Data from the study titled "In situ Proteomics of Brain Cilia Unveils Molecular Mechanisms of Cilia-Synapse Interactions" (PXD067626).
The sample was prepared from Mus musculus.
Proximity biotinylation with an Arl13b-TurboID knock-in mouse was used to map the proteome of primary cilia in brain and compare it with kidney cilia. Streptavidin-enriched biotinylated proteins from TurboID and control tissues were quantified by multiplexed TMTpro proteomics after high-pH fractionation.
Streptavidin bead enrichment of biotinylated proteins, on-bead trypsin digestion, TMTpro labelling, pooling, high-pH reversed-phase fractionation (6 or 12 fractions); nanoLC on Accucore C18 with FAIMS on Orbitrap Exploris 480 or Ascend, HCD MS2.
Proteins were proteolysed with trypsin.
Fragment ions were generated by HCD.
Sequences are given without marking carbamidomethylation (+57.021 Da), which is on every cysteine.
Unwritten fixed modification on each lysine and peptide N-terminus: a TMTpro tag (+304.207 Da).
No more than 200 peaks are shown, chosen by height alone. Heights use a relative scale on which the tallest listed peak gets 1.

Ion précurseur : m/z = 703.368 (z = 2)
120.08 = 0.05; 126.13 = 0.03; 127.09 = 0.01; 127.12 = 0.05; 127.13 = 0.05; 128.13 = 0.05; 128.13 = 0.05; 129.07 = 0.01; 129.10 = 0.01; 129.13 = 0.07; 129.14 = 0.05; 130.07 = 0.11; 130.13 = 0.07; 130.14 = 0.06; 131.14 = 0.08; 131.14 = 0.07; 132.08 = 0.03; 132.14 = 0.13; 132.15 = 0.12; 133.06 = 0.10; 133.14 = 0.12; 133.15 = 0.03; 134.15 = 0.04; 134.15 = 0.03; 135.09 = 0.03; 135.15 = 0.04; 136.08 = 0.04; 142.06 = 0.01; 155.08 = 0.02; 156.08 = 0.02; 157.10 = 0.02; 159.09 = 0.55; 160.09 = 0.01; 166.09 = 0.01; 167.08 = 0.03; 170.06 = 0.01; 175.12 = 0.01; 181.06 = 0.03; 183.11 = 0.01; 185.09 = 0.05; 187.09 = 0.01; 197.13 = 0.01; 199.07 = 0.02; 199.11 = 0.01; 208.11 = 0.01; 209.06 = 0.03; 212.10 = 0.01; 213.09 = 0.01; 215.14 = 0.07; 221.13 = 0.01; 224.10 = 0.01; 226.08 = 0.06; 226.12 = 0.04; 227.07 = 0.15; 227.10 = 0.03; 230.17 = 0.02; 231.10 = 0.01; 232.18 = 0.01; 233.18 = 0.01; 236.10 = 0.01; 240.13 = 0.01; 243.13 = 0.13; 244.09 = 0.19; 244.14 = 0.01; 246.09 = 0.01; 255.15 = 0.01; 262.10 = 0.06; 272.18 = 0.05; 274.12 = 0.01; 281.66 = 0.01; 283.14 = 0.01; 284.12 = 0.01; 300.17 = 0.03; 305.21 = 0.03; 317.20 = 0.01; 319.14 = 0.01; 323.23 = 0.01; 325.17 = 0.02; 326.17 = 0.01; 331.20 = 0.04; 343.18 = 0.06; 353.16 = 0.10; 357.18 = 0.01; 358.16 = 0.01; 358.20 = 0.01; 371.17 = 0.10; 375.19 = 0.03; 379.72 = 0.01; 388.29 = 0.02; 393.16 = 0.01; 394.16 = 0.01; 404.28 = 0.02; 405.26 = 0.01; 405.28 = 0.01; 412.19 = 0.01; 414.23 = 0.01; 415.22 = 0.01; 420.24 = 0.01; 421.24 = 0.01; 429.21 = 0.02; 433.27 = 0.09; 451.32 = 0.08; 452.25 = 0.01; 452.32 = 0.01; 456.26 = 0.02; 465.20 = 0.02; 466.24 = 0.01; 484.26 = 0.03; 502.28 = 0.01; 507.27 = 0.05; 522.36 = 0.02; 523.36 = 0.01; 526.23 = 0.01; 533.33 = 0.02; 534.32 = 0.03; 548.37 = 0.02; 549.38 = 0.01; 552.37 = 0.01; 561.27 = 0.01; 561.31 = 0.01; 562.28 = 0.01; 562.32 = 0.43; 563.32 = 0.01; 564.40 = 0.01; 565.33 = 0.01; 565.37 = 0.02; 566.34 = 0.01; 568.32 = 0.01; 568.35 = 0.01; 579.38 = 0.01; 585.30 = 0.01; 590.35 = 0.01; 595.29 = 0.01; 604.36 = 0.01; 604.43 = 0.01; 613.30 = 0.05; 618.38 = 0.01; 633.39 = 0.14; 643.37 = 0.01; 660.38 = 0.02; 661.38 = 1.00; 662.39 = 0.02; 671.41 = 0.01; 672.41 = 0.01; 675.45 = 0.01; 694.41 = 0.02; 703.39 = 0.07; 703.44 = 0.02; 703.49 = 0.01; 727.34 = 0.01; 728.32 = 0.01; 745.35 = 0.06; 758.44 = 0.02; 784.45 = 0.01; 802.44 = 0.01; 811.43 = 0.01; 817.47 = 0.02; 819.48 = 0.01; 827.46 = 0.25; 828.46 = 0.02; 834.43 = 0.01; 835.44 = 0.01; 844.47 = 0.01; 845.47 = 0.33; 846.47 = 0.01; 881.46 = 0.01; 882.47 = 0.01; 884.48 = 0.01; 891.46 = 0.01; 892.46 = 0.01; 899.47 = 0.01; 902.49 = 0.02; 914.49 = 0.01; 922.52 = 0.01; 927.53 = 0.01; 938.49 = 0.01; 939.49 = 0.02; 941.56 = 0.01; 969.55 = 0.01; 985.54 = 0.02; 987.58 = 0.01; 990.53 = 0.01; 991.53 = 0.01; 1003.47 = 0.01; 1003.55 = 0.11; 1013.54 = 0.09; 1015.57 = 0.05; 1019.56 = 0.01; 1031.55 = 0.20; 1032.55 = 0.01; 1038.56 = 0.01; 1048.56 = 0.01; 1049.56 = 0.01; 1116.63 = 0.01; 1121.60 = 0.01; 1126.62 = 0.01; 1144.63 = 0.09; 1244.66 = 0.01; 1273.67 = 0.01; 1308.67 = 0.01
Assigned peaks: 661.38 -> b3, 159.09 -> immonium W, 562.32 -> b2, 845.47 -> b5, 827.46 -> b5-H2O, 1031.55 -> b6, 244.09 -> y2-H2O, 633.39 -> a3, 243.13 -> internal LE, 132.14 -> reporter, 132.15 -> reporter, 133.14 -> reporter, 1003.55 -> a6, 353.16 -> internal PSW-H2O, 371.17 -> internal PSW, 1144.63 -> b7, 433.27 -> b1, 1013.54 -> b6-H2O, 131.14 -> reporter, 215.14 -> internal LE-CO, 131.14 -> reporter, 129.13 -> reporter, 130.13 -> reporter, 130.14 -> reporter, 745.35 -> y6, 262.10 -> y2, 128.13 -> reporter, 128.13 -> reporter, 613.30 -> internal PSWLE, 185.09 -> internal PS, 129.14 -> reporter, 127.13 -> reporter, 272.18 -> internal WL-CO, 127.12 -> reporter, 134.15 -> reporter, 135.15 -> reporter, 534.32 -> a2, 305.21 -> cleaved tag, 126.13 -> reporter, 484.26 -> internal PSWL, 300.17 -> internal WL, 167.08 -> internal PS-H2O, 133.15 -> reporter, 134.15 -> reporter, 375.19 -> y3, 662.39 -> b3 isotope, 817.47 -> a5, 758.44 -> b4, 828.46 -> b5-H2O isotope, 429.21 -> internal WLE, 157.10 -> internal PS-CO, 1116.63 -> a7, 405.28 -> a1, 643.37 -> b3-H2O, 357.18 -> y3-H2O, 561.27 -> y4, 197.13 -> internal VP, 274.12 -> internal SW, 1273.67 -> b8, 563.32 -> b2 isotope, 728.32 -> y6-NH3, 727.34 -> y6-H2O, 846.47 -> b5 isotope, 326.17 -> internal EVP, 160.09 -> immonium W isotope, 1032.55 -> b6 isotope, 244.14 -> internal LE isotope, 358.16 -> y3-NH3, 1126.62 -> b7-H2O
Plausible peptides:
1) QEVPSWLEN (very high, 99%)
Chemical formula: C57[13C]7H97N13[15N]2O20 | Matched intensity: 72% | Cleavages seen: 8 of 8 | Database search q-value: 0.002 | Cleavage: one end was not made by the enzyme